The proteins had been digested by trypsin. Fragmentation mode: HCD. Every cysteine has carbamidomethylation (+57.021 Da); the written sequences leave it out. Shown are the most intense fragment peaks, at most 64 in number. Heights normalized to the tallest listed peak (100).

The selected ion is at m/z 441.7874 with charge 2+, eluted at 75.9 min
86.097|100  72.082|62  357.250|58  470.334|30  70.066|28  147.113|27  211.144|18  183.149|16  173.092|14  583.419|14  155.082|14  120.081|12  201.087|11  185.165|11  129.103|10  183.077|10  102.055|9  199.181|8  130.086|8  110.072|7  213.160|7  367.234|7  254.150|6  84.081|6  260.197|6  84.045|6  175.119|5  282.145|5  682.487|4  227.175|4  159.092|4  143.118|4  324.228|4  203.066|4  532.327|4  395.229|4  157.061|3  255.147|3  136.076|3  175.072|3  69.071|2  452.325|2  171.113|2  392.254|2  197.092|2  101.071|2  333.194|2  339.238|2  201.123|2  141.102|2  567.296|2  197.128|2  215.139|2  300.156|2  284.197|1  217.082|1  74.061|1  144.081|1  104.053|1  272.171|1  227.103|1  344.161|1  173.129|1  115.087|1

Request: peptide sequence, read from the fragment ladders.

Precursor: m/z 441.7874; charge: 2+; neutral mass: 881.560 Da.

y series | from C-terminus | start H2O + H+ (19.018):
y1 147.113: +128.095 = K
y2 260.197: +113.084 = L/I
y3 357.250: +97.053 = P
y4 470.334: +113.084 = L/I
y5 583.419: +113.085 = L/I
y6 682.487: +99.068 = V
Final y -> MH+: 200.08 = perhaps A + E (order unknown)

In the b series, reading runs from the N-terminus and begins at a proton (1.007):
b2 201.087: +200.080 = perhaps A + E (order unknown)
b3 300.156: +99.069 = V

What the steps support is [gap 200.080]VLLPLK; they leave the rest open. L is written for L/I.

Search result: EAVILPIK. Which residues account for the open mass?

Gap 200.080 -> EA (200.080)
Total: 881.559 Da calculated, 881.560 Da from the precursor.

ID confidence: confident
Fragment assignments:
70.07  immonium P
72.08  immonium V
84.05  immonium E-H2O
84.08  immonium K-NH3
86.10  immonium L/I
102.06  a1
129.10  y1-H2O
130.09  y1-NH3
143.12  AV-CO internal
147.11  y1
171.11  AV internal
173.09  a2
183.08  b2-H2O
183.15  LP-CO internal
185.17  VI-CO internal
199.18  IL-CO internal
201.09  b2
211.14  LP internal
213.16  VI internal
227.18  IL internal
260.20  y2
282.15  b3-H2O
284.20  AVI internal
300.16  b3
324.23  ILP internal
339.24  y3-H2O
357.25  y3
395.23  b4-H2O
452.33  y4-H2O
470.33  y4
583.42  y5
682.49  y6